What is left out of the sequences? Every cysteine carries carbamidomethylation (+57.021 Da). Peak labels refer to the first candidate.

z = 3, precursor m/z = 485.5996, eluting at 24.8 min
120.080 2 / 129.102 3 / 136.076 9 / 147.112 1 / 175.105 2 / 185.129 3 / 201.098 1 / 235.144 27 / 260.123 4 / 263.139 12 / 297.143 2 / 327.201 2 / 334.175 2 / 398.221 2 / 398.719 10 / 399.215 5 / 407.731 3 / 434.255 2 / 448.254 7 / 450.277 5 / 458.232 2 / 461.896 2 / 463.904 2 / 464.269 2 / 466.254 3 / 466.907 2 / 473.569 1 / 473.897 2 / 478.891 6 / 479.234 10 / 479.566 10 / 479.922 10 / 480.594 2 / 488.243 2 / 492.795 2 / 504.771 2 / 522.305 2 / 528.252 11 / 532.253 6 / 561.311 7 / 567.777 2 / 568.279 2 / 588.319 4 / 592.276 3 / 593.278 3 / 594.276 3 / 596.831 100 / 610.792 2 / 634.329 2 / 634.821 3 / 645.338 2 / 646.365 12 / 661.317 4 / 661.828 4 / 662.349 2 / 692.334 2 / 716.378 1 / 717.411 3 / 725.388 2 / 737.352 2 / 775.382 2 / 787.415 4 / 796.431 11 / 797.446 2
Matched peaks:
399.215  y3
528.252  y4
504.771  y8^2
561.311  y9^2
596.831  y10^2
398.221  y10^3
646.365  y11^2
263.139  b2
334.175  b3
717.411  b6
407.731  b7^2
464.269  b8^2
588.319  b10-H2O^2
235.144  a2
479.922  parent-NH3^3
185.129  internal-AI
136.076  immonium Y
Putative peptide: YVAIRNPIEHSR
Certainty: 0.99
Calculated mass: 1453.7790 Da | Precursor mass error: -1.4 ppm | Cleavages seen: 8 of 11 | Neutral mass: 1453.777 Da | Stretches of unproven order: R5-N6, H10-R12

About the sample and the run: The sample: run type: standard. Peptides were fragmented with HCD. No biological sample was used; the peptides were synthesised.